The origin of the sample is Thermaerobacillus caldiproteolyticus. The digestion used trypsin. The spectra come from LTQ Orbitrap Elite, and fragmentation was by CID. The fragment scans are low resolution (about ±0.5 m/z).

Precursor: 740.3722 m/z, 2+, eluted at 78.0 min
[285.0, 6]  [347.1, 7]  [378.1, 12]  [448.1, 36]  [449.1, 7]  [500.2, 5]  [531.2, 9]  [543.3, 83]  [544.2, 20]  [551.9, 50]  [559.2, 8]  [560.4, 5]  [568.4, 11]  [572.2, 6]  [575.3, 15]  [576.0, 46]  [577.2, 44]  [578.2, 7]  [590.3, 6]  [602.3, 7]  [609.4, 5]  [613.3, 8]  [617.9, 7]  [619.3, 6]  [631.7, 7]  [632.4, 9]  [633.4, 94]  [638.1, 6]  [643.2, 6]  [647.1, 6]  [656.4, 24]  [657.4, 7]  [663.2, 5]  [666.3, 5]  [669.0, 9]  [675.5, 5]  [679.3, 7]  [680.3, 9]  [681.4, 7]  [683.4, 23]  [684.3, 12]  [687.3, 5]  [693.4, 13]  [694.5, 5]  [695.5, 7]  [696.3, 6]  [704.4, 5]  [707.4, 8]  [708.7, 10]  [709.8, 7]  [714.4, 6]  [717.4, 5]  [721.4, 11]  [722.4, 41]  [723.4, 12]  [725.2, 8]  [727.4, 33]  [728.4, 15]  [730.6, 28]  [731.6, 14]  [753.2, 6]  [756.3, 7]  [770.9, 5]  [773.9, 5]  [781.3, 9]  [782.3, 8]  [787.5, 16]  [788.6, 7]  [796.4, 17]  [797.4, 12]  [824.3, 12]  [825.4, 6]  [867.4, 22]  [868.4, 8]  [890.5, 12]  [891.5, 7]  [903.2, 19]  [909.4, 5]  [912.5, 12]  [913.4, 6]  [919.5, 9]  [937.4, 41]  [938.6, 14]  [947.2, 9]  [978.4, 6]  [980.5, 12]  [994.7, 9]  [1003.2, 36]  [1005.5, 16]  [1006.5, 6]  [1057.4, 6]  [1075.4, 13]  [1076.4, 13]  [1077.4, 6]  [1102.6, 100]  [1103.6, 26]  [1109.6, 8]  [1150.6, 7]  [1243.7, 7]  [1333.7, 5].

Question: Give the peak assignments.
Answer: y3 +AEK 347.1; y5 +PV 543.3; y6 +I 656.4; y7 +A 727.4; y8 +Y 890.5; y9 +D 1005.5; y10 +P 1102.6; y10++ 551.9; y11++ +Y 633.4; b3 +VDY 378.1; b5 +PD 590.3; b6 +Y 753.2; b7 +A 824.3; b8 +I 937.4; b12 1333.7; b5-H2O 572.2; b8-H2O 919.5; a7 796.4; a8 909.4; y5 isotope 544.2; y6 isotope 657.4; y7 isotope 728.4; b7 isotope 825.4; y8 isotope 891.5; b8 isotope 938.6; y10 isotope 1103.6

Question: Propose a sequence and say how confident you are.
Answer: VDYPDYAIPVAEK
Confidence: confident

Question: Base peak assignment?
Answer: m/z 1102.6: y10, the last 10 residues (PDYAIPVAEK), charge 1+.

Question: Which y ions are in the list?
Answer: y3, y5, y6, y7, y8, y9, y10 and y11.

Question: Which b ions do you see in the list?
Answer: b3, b5, b6, b7, b8 and b12.